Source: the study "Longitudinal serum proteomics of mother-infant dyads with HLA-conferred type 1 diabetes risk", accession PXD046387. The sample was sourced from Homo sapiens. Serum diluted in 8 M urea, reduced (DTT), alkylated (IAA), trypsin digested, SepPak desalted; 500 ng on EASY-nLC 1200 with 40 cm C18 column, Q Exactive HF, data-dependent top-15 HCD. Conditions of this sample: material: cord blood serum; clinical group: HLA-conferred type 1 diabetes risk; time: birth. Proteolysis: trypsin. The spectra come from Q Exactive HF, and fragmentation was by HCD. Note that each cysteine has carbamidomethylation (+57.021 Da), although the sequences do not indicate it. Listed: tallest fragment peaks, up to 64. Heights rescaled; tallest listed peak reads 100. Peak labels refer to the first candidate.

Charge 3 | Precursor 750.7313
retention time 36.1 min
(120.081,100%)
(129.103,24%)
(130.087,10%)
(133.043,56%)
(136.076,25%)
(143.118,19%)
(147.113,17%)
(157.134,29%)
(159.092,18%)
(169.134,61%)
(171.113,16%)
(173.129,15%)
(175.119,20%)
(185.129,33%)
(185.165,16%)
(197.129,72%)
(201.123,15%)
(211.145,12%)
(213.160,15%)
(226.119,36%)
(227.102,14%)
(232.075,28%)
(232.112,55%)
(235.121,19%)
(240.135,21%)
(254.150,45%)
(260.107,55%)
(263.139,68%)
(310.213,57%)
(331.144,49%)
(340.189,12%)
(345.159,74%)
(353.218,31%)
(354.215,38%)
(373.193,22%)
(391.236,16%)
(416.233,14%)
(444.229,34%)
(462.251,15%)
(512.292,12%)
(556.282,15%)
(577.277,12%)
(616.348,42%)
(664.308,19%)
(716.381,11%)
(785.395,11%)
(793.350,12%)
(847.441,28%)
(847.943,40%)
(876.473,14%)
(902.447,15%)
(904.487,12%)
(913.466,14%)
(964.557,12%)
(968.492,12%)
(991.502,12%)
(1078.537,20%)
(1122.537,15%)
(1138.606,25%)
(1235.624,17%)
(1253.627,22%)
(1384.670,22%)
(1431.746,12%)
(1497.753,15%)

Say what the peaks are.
{"263.139": "y2 +PF", "391.236": "y3 +K", "616.348": "y5 +PQ", "968.492": "y8 +QSH", "1138.606": "y10 +GI", "1253.627": "y11 +D", "1384.670": "y12 +M", "847.441": "y15^2 +PVL", "185.129": "b2 +IA", "345.159": "b3 +C", "444.229": "b4 +V", "1235.624": "y11-H2O", "157.134": "a2", "416.233": "a4", "310.213": "VLP internal", "331.144": "ACV internal", "354.215": "PQK internal", "373.193": "CVL internal", "556.282": "PVLMD internal", "120.081": "immonium F", "133.043": "immonium C(cam)", "847.943": "y15^2 13C"}

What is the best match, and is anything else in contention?
IACVLPVLMDGIQSHPQKPF
Posterior probability: 99%
Other candidates: none

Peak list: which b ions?
b2, b3 and b4.